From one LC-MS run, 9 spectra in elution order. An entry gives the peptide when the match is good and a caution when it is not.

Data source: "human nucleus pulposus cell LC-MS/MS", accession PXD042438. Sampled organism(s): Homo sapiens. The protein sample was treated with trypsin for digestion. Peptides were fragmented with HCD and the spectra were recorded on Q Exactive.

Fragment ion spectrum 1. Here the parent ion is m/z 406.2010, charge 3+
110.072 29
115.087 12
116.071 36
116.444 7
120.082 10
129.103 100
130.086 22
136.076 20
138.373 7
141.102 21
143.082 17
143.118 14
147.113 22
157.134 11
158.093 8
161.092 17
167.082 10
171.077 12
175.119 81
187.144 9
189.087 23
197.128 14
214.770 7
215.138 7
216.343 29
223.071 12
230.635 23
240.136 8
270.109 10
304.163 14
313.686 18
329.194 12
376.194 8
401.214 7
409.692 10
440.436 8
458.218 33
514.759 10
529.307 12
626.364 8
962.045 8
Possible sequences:
1. STLPD(+57.02)ADRER | 0.35
2. STLPDAD(+57.02)RER | 0.35
Too few site-determining ions to place the modification firmly.
Interpreted peaks, taking the likeliest candidate: 175.119 [y1] | 458.218 [y7^2+] | 230.635 [y3^2+] | 189.087 [b2] | 161.092 [a2] | 304.163 [y2] | 171.077 [b2-H2O] | 514.759 [y8^2+] | 409.692 [y6^2+] | 158.093 [y1-NH3]

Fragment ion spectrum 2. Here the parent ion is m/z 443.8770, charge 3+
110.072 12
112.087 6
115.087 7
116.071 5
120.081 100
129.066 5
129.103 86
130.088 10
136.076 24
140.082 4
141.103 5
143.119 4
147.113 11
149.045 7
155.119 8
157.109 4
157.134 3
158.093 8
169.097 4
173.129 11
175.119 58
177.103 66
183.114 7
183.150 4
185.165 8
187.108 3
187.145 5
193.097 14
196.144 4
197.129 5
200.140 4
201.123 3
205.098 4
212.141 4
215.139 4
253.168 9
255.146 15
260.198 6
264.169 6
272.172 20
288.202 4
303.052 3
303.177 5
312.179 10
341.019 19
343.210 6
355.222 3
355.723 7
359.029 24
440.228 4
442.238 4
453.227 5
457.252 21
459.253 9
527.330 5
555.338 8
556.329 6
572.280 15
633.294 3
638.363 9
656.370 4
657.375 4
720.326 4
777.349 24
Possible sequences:
1. GFGYKGSC(+71.04)FHR | 0.75
Interpreted peaks: 120.081 [immonium F] | 177.103 [a2] | 175.119 [y1] | 777.349 [y6] | 136.076 [immonium Y] | 110.072 [immonium H] | 312.179 [y2] | 158.093 [y1-NH3] | 112.087 [immonium R-NH3] | 453.227 [y7^2+] | 157.109 [y1-H2O] | 720.326 [y5] | 205.098 [b2] | 633.294 [y4]

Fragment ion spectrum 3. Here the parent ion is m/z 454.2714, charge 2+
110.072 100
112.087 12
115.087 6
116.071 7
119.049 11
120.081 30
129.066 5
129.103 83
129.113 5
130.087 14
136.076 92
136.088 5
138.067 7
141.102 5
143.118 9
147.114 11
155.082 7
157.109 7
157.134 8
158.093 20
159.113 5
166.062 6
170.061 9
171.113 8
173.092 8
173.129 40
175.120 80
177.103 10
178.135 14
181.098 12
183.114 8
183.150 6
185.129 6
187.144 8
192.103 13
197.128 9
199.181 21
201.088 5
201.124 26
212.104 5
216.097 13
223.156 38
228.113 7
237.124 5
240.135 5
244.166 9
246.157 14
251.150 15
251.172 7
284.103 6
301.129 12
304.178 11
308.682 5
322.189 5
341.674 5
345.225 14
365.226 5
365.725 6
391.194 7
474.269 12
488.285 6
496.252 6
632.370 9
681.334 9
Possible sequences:
1. KFSIVGTR | 0.15
2. KYAISVAR | 0.10
Different peptides fit this precursor.
Interpreted peaks, taking the likeliest candidate: 175.120 [y1] | 120.081 [immonium F] | 158.093 [y1-NH3] | 112.087 [immonium R-NH3] | 632.370 [b6] | 157.109 [y1-H2O] | 129.113 [immonium R]

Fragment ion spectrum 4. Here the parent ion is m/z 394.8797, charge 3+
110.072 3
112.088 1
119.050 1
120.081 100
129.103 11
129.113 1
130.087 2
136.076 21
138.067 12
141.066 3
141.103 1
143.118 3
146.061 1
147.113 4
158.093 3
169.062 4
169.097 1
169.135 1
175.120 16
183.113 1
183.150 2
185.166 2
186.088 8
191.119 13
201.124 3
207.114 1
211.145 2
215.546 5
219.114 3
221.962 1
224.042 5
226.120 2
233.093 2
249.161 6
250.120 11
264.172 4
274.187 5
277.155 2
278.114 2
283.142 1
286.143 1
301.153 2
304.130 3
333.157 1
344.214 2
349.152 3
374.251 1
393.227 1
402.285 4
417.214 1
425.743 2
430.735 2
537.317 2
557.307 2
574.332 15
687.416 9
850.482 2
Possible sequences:
1. FANYID(+57.02)KVR | 0.70
2. FANYIDK(+57.02)VR | 0.05
Too few site-determining ions to place the modification firmly.
Interpreted peaks, taking the likeliest candidate: 120.081 [immonium F] | 136.076 [immonium Y] | 175.120 [y1] | 574.332 [y4] | 191.119 [a2] | 250.120 [int. NY-CO] | 687.416 [y5] | 186.088 [int. AN] | 249.161 [int. YI-CO] | 274.187 [y2] | 402.285 [y3] | 219.114 [b2] | 349.152 [int. ANY] | 158.093 [y1-NH3] | 425.743 [y6^2+] | 301.153 [int. D(+57.02)K] | 557.307 [y4-NH3] | 277.155 [int. YI] | 278.114 [int. NY] | 850.482 [y6] | 344.214 [y5^2+] | 286.143 [int. ID(+57.02)] | 333.157 [b3] | 112.088 [immonium R-NH3] | 129.113 [immonium R]

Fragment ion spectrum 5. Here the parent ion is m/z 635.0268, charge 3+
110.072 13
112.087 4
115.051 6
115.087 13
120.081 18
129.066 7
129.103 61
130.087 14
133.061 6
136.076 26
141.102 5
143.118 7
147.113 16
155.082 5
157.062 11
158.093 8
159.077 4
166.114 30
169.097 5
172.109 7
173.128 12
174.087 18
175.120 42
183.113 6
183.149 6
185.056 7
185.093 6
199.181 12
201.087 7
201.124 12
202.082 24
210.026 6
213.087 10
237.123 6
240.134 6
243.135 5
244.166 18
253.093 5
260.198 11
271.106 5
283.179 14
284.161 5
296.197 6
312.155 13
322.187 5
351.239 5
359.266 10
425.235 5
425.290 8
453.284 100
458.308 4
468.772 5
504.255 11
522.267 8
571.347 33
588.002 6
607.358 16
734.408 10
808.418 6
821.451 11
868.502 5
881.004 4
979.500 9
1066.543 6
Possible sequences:
1. AAQVQRLEANH(+57.02)GLLVAR | 0.35
Interpreted peaks: 175.120 [y1] | 115.087 [a2] | 110.072 [immonium H] | 158.093 [y1-NH3] | 468.772 [y8^2+] | 458.308 [y4] | 112.087 [immonium R-NH3] | 881.004 [y15^2+]

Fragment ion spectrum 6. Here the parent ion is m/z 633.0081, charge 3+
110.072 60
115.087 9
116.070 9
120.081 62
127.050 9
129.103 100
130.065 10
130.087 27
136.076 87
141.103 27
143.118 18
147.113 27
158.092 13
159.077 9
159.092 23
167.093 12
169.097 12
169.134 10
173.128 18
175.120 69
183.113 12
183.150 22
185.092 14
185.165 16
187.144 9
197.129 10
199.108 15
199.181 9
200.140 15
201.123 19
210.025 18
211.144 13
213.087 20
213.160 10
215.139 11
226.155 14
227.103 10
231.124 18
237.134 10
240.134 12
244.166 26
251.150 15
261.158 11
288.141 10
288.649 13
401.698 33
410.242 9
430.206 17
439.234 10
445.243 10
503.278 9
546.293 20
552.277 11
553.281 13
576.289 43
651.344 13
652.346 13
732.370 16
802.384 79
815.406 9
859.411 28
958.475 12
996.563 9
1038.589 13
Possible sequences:
1. KH(+57.02)VLFGTVGVPEHTYR | 0.35
Interpreted peaks: 136.076 [immonium Y] | 802.384 [y6] | 175.120 [y1] | 120.081 [immonium F] | 110.072 [immonium H] | 576.289 [y4] | 401.698 [y6^2+] | 288.649 [y4^2+] | 158.092 [y1-NH3] | 958.475 [y8] | 439.234 [y3] | 996.563 [b9]

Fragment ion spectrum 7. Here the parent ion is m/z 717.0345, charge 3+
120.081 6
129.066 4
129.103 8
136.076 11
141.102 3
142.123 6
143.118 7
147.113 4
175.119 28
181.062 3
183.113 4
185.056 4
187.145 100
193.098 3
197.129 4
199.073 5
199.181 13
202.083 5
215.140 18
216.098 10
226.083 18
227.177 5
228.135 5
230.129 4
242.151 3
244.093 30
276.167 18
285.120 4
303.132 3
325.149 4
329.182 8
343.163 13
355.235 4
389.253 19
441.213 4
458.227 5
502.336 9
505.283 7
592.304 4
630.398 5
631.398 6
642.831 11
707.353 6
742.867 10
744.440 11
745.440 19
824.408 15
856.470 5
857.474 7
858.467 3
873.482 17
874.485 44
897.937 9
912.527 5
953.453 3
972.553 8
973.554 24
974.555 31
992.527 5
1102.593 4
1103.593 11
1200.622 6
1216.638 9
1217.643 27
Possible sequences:
1. LLQFYAETC(+71.04)PAPERGGAVR | 0.90
Chemical formula: C95H149N27O28S
Precursor mass error: +1.4 ppm
Share of listed intensity explained: 19%
Bonds covered: 9 of 18
Interpreted peaks: 175.119 [y1] | 824.408 [y15^2+] | 199.181 [a2] | 642.831 [y12^2+] | 136.076 [immonium Y] | 742.867 [y14^2+] | 897.937 [y16^2+] | 505.283 [y10^2+] | 120.081 [immonium F] | 707.353 [y13^2+] | 227.177 [b2] | 992.527 [y10-NH3] | 355.235 [b3] | 592.304 [y11^2+] | 953.453 [y17-NH3^2+]

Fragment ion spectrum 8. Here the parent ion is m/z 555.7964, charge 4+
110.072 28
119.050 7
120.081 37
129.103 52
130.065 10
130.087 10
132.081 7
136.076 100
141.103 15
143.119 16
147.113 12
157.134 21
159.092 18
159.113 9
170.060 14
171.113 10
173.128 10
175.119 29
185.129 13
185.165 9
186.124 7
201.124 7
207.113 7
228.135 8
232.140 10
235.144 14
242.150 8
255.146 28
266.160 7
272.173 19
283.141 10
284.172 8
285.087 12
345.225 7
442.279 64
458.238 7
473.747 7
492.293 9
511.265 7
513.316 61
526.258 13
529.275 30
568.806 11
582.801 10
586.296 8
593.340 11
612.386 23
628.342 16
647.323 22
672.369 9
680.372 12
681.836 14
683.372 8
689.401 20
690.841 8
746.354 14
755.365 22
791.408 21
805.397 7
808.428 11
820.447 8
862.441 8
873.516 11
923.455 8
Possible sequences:
1. ILRGQDHC(+71.04)GIESEVVAGIPR | 0.65
Interpreted peaks: 442.279 [y4] | 513.316 [y5] | 175.119 [y1] | 255.146 [y2-NH3] | 110.072 [immonium H] | 612.386 [y6] | 755.365 [b13^2+] | 647.323 [b11^2+] | 272.173 [y2] | 746.354 [b13-H2O^2+] | 681.836 [b12-H2O^2+] | 526.258 [b9^2+] | 582.801 [b10^2+] | 690.841 [b12^2+] | 820.447 [b7] | 228.135 [int. VAG] | 242.150 [int. AGI]

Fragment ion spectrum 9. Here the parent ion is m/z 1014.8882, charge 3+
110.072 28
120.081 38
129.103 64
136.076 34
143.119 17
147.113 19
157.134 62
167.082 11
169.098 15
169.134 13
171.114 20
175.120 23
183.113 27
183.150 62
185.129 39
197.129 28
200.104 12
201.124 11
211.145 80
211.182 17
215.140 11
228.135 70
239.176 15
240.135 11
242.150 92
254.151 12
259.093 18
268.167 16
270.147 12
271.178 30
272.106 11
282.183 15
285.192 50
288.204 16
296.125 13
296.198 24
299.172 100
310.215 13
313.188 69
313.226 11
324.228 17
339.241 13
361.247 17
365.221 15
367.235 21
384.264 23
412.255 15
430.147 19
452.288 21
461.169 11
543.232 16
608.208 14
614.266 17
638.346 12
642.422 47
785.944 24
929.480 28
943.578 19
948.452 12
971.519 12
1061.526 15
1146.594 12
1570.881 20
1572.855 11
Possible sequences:
1. AIGAVPLIQGEYM(+15.99)IPC(+57.02)E(+14.02)KVSTLPAITLK | 0.25
2. AIGAVPLIQGEYM(+15.99)IPC(+57.02)EK(+14.02)VSTLPAITLK | 0.10
Too few site-determining ions to place the modification firmly.
Interpreted peaks, taking the likeliest candidate: 299.172 [int. IQG] | 242.150 [b3] | 228.135 [int. GAV] | 313.188 [b4] | 129.103 [y1-H2O] | 157.134 [a2] | 285.192 [a4] | 642.422 [y6] | 185.129 [b2] | 136.076 [immonium Y] | 785.944 [y14^2+] | 384.264 [a5] | 452.288 [int. PLIQ] | 1570.881 [y14] | 943.578 [y9] | 147.113 [y1] | 361.247 [y3] | 324.228 [int. PLI] | 268.167 [int. AVP] | 412.255 [b5] | 282.183 [int. LPA] | 310.215 [int. VPL]